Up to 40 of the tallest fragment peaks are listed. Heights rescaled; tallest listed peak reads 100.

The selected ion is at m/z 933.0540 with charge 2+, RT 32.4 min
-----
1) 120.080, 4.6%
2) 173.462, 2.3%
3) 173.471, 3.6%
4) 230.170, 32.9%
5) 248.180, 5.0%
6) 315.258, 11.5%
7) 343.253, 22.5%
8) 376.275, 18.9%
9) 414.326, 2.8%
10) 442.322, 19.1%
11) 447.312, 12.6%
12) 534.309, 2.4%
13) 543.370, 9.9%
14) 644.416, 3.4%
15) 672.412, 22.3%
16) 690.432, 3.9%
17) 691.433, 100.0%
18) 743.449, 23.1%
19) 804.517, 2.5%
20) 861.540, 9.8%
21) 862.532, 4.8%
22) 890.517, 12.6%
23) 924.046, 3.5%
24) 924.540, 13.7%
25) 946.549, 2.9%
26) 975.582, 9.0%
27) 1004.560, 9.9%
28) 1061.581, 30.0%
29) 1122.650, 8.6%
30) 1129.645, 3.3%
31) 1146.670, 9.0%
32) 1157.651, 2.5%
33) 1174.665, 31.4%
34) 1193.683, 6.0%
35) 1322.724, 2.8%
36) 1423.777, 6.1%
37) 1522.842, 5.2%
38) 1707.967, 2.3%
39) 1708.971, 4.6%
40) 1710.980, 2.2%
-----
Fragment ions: immonium F at 120.080; tag ion at 230.170; a1 at 315.258; b1 at 343.253; y1 at 376.275; a2 at 414.326; b2 at 442.322; y2 at 447.312; b3 at 543.370; a4 at 644.416; b4 at 672.412; y4 at 691.433; b5 at 743.449; y5 at 804.517; y6 at 861.540; b6 at 890.517; parent-H2O(2+) at 924.046; parent-NH3(2+) at 924.540; y7 at 975.582; b7 at 1004.560; b8 at 1061.581; y8 at 1122.650; a9 at 1146.670; b9 at 1174.665; y9 at 1193.683; y10 at 1322.724; y11 at 1423.777; y12 at 1522.842
Peptide call: (+229.16)-IVTEAFNGIPFAK(+229.16)
Probability: 90%
Formula: C83[13C]8H143N17[15N]2O22
Calculated mass: 1864.0864 Da
Error: +3.8 ppm
Cleavages seen: 11 of 12
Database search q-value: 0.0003
Protein: Carboxylic ester hydrolase (CTHT_0020750, G0S3E7)
Position in protein: 49-61
Species: Chaetomium thermophilum

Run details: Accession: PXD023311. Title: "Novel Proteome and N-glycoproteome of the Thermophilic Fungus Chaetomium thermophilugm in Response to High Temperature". Taxon: Thermochaetoides thermophila. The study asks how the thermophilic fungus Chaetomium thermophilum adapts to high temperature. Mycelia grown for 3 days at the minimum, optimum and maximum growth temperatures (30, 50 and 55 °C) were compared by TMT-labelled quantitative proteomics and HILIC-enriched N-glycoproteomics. Recorded for this sample: strain: CGMCC 3.17990; material: mycelium; medium: CCM medium; time: 3 days growth; temperature: 30, 50 and 55 °C mixed in one TMT set; fraction: 4. Cleaved with trypsin. Measured on Q Exactive Plus (HCD).